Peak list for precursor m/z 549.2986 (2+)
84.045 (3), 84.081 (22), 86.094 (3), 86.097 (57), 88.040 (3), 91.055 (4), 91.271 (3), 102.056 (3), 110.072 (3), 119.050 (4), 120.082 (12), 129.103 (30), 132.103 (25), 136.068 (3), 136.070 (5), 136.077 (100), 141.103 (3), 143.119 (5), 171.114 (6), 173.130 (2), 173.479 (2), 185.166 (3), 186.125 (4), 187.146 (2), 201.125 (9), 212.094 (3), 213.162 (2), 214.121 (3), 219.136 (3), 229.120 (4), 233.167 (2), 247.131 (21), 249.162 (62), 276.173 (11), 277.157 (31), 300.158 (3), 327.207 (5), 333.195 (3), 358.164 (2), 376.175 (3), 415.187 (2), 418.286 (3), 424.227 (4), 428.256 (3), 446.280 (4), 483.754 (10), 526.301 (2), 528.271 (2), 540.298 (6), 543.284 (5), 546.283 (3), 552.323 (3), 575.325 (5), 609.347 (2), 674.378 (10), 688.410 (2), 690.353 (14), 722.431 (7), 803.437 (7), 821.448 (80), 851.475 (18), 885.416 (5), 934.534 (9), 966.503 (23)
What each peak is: 84.045 imm. E-18, 84.081 imm. K-17, 86.097 imm. L/I, 88.040 imm. D, 102.056 imm. E, 120.082 imm. F, 132.103 y1, 136.077 imm. Y, 143.119 int. GL-28, 171.114 int. GL, 186.125 int. KG, 229.120 y2-18, 247.131 y2, 249.162 a2, 276.173 int. FK, 277.157 b2, 300.158 int. GLE, 333.195 int. FKG, 358.164 y3-18, 376.175 y3, 415.187 int. GLED, 424.227 b3, 428.256 int. KGLE, 446.280 int. LFKG, 483.754 b8^2+, 528.271 y5-18, 540.298 parent-18^2+, 546.283 y5, 552.323 b4, 609.347 b5, 674.378 y6, 722.431 b6, 803.437 y7-18, 821.448 y7, 851.475 b7, 934.534 y8, 966.503 b8
First choice: YLFKGLEDL (confident, 99%)
Mods: none
Elemental formula: C53H80N10O15
Calculated mass: 1096.5805 Da
Error: +2.0 ppm
Protein's organism: Homo sapiens

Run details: The sample was taken from Homo sapiens. The sample: run type: fraction series; strain: SK-N-MC expressing HLA-A*02:01; material: cells; health: Ewing sarcoma; treatment: interferon gamma; dose: 100 IU/mL; time: 24 h; extract: HLA class I peptides (bb7.2 immunoprecipitation); fraction: 3. No enzymatic digestion preceded the measurement of these peptides. Run on Orbitrap Fusion, fragmented with HCD.